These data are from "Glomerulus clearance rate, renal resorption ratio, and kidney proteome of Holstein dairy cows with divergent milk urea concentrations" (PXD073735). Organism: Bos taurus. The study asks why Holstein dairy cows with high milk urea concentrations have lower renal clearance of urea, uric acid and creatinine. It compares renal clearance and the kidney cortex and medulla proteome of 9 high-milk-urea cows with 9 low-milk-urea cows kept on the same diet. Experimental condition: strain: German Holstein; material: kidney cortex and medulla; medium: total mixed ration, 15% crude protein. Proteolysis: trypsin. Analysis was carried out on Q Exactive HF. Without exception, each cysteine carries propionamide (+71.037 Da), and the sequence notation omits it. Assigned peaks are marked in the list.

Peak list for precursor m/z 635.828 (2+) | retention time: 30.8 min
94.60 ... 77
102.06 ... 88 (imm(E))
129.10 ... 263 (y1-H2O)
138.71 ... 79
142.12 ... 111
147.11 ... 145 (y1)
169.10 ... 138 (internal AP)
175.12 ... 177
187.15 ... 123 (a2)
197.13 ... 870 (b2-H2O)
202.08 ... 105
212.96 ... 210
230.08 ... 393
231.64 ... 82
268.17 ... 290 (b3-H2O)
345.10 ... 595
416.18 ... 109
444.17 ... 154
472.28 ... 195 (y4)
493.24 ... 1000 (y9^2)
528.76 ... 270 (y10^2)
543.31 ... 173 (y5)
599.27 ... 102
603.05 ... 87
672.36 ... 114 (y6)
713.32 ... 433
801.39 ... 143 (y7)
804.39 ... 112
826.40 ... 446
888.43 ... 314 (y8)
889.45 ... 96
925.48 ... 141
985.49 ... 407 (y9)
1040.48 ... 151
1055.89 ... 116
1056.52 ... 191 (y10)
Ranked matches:
  LTAPSEEAPVEK: firm
Molecular formula: C55H91N13O21
Monoisotopic mass: 1269.6452 Da
Matched intensity: 56%
Source protein: Protein phosphatase 1 regulatory subunit 16A (PPP1R16A, A0AAA9U0L6)
Protein positions: 581-592
Protein's organism: Bos taurus
Measured neutral mass: 1269.641 Da
Apparently also in the isolation window: NDDVINSSSYR, charge 2, m/z 635.29; its peaks: y1 175.12, b2 230.08, b3 345.10, b4 444.17, y6 713.32, y7 826.40, y8 925.48